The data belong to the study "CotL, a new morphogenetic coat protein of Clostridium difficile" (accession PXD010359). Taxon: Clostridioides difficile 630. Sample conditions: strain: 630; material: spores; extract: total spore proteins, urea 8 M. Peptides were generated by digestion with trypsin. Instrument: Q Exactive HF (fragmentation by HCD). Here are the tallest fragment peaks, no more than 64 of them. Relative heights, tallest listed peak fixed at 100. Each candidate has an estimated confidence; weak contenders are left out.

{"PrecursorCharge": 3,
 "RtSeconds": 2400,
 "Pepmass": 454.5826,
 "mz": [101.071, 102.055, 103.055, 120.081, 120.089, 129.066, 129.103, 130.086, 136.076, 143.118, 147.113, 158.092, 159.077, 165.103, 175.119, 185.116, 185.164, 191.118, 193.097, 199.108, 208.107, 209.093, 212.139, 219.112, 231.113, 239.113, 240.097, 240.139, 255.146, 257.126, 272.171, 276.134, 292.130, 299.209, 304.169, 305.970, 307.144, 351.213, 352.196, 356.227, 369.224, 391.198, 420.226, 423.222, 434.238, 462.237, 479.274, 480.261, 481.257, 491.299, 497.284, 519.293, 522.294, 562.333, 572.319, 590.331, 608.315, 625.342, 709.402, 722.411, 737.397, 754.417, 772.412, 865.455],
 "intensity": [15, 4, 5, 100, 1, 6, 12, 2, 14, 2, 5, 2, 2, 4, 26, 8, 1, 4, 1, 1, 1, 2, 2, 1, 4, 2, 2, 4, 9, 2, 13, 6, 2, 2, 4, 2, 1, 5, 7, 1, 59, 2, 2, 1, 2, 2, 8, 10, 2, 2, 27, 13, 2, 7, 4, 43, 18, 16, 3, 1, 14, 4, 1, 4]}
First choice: KGIGYAFQQPPR
Confidence in the match: 99%
Precursor error: +0.6 ppm
Explained intensity: 83%
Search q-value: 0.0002
Protein: ABC-type transport system, ATP-binding protein (CD630_36080, Q181L0)
Location: 80-91
Observed mass: 1360.726 Da
What each peak is:
m/z 101.071: immonium Q
m/z 120.081: immonium F
m/z 136.076: immonium Y
m/z 158.092: y1-17
m/z 175.119: y1
m/z 185.116: y3(2+)
m/z 191.118: AF-28 internal
m/z 219.112: AF internal
m/z 255.146: y2-17
m/z 257.126: QQ internal
m/z 272.171: y2
m/z 276.134: FQ internal
m/z 292.130: GYA internal
m/z 299.209: b3
m/z 351.213: y3-18
m/z 352.196: y3-17
m/z 356.227: b4
m/z 369.224: y3
m/z 391.198: GIGY internal
m/z 479.274: y4-18
m/z 480.261: y4-17
m/z 491.299: a5
m/z 497.284: y4
m/z 519.293: b5
m/z 562.333: a6
m/z 572.319: b6-18
m/z 590.331: b6
m/z 608.315: y5-17
m/z 625.342: y5
m/z 709.402: a7
m/z 737.397: b7
m/z 772.412: y6
m/z 865.455: b8